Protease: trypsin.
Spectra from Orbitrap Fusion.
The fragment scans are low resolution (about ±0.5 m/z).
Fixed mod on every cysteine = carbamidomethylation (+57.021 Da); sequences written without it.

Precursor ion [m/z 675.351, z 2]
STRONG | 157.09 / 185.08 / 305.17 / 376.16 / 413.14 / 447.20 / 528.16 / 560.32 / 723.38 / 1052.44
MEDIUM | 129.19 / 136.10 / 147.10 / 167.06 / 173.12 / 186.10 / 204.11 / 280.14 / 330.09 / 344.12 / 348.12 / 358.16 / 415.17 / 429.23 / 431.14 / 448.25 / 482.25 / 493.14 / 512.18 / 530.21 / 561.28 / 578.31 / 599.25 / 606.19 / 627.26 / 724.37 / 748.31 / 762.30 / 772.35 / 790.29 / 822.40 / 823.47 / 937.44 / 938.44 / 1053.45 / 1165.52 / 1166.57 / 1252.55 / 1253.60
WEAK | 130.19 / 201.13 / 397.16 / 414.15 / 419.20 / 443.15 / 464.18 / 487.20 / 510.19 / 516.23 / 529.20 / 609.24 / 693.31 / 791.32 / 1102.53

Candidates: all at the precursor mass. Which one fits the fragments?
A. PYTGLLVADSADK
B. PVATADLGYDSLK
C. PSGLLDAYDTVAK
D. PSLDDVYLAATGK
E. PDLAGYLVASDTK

PSLDDVYLAATGK, option D. The number of matched b and y ions is 5 for A, 3 for B, 5 for C, 17 for D and 6 for E.

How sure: very strong, 99%
Peak assignments:
136.10	Imm-Y
147.10	y1
157.09	a2
167.06	b2-H2O
185.08	b2
204.11	y2
280.14	b3-H2O
305.17	y3
358.16	y4-H2O
376.16	y4
413.14	b4
414.15	b4 isotope
429.23	y5-H2O
447.20	y5
448.25	y5 isotope
510.19	b5-H2O
528.16	b5
529.20	b5 isotope
560.32	y6
561.28	y6 isotope
599.25	a6
609.24	b6-H2O
627.26	b6
723.38	y7
724.37	y7 isotope
762.30	a7
772.35	b7-H2O
790.29	b7
791.32	b7 isotope
822.40	y8
823.47	y8 isotope
937.44	y9
938.44	y9 isotope
1052.44	y10
1053.45	y10 isotope
1165.52	y11
1166.57	y11 isotope
1252.55	y12
1253.60	y12 isotope